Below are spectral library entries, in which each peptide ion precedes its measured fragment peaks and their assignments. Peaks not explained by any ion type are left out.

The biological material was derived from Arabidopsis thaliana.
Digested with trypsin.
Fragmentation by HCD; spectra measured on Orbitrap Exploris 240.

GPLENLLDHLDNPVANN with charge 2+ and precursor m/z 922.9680
110.072 = 49% [imm. H] / 127.087 = 43% [a2] / 133.061 = 63% [y1] / 155.082 = 67% [b2] / 230.077 = 44% [y2-NH3] / 247.106 = 45% [y2]
268.168 = 47% [b3] / 318.144 = 56% [y3] / 514.262 = 50% [y5] / 1102.587 = 34% [b10] / 1217.598 = 33% [b11] / 1331.652 = 100% [b12]
1527.789 = 48% [b14]
Certainty: 99%

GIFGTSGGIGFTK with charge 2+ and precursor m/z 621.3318
120.081 = 100% [imm. F] / 129.103 = 13% [y1-H2O] / 130.087 = 7% [y1-NH3] / 143.118 = 72% [a2] / 147.113 = 9% [y1] / 153.103 = 4% [b2-H2O]
171.113 = 15% [b2] / 177.103 = 4% [internal FG-CO] / 205.098 = 12% [internal FG] / 230.151 = 3% [y2-H2O] / 248.162 = 9% [y2] / 306.147 = 4% [internal FGT]
318.183 = 4% [b3] / 395.231 = 4% [y3] / 425.228 = 5% [y9-H2O^2+] / 452.252 = 13% [y4] / 453.738 = 7% [y10-H2O^2+] / 527.275 = 9% [y11-H2O^2+]
659.312 = 3% [b8-H2O] / 679.380 = 17% [y7] / 766.412 = 22% [y8] / 867.462 = 14% [y9] / 906.469 = 6% [y10-H2O] / 924.480 = 34% [y10]
1053.536 = 5% [y11-H2O] / 1071.553 = 18% [y11]
Certainty: 99%

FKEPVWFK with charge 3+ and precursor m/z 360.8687
120.081 = 100% [imm. F] / 129.103 = 85% [y1-H2O] / 130.087 = 23% [y1-NH3] / 147.113 = 54% [y1] / 159.092 = 45% [imm. W] / 169.134 = 10% [internal PV-CO]
197.129 = 4% [internal PV] / 199.108 = 6% [internal EP-CO] / 203.111 = 5% [b3^2+] / 209.092 = 9% [internal EP-H2O] / 227.104 = 4% [internal EP] / 232.121 = 29% [y3-NH3^2+]
251.637 = 9% [b4^2+] / 259.146 = 5% [b2-NH3] / 276.172 = 32% [b2] / 292.166 = 3% [b5-H2O^2+] / 294.182 = 50% [y2] / 306.161 = 31% [internal WF-CO]
334.157 = 11% [internal WF] / 337.190 = 4% [internal KEP-H2O] / 355.199 = 4% [internal KEP] / 387.202 = 9% [b3-H2O] / 405.215 = 31% [b3] / 463.234 = 6% [y3-NH3]
480.261 = 48% [y3] / 502.265 = 23% [b4] / 579.328 = 3% [y4] / 601.336 = 4% [b5] / 676.384 = 5% [y5]
Certainty: 99%

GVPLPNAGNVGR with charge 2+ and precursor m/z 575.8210
129.103 = 70% [a2] / 175.120 = 35% [y1] / 254.151 = 16% [b3] / 392.708 = 64% [y8^2+] / 670.330 = 12% [y7-NH3] / 687.359 = 11% [y7]
784.410 = 100% [y8] / 820.428 = 19% [b9] / 994.549 = 17% [y10]
Certainty: 99%

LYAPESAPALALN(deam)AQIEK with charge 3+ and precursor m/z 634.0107
129.103 = 10% [y1-H2O] / 130.087 = 10% [y1-NH3] / 136.076 = 63% [imm. Y] / 141.102 = 20% [internal AP-CO] / 147.113 = 23% [y1] / 157.134 = 33% [internal AL-CO]
169.098 = 37% [internal AP] / 185.129 = 15% [internal AL] / 199.108 = 12% [internal PE-CO] / 200.105 = 7% [internal AQ] / 227.103 = 32% [internal PE] / 240.136 = 7% [internal APA]
249.160 = 100% [a2] / 258.145 = 15% [y2-H2O] / 276.156 = 23% [y2] / 277.156 = 77% [b2] / 282.182 = 16% [internal PAL] / 296.124 = 16% [internal PES-H2O]
298.141 = 7% [internal APE] / 300.157 = 9% [internal ALN(deam)] / 314.135 = 20% [internal PES] / 315.131 = 21% [internal N(deam)AQ] / 348.193 = 22% [b3] / 353.221 = 10% [internal APAL]
371.193 = 7% [internal QIE] / 385.174 = 26% [internal APES] / 389.241 = 20% [y3] / 428.215 = 18% [internal LN(deam)AQ] / 500.268 = 6% [y4-NH3] / 517.298 = 9% [y4]
581.328 = 7% [internal PALALN(deam)] / 584.834 = 12% [y11^2+] / 588.336 = 44% [y5] / 643.314 = 7% [b6-H2O] / 661.323 = 7% [b6] / 686.347 = 6% [y6-NH3]
703.365 = 90% [y6] / 714.348 = 15% [b7-H2O] / 732.356 = 42% [b7] / 816.451 = 74% [y7] / 882.437 = 6% [b9-H2O] / 887.487 = 73% [y8]
900.447 = 39% [b9] / 1000.574 = 26% [y9] / 1013.538 = 7% [b10] / 1071.613 = 11% [y10] / 1168.667 = 38% [y11]
Certainty: 99%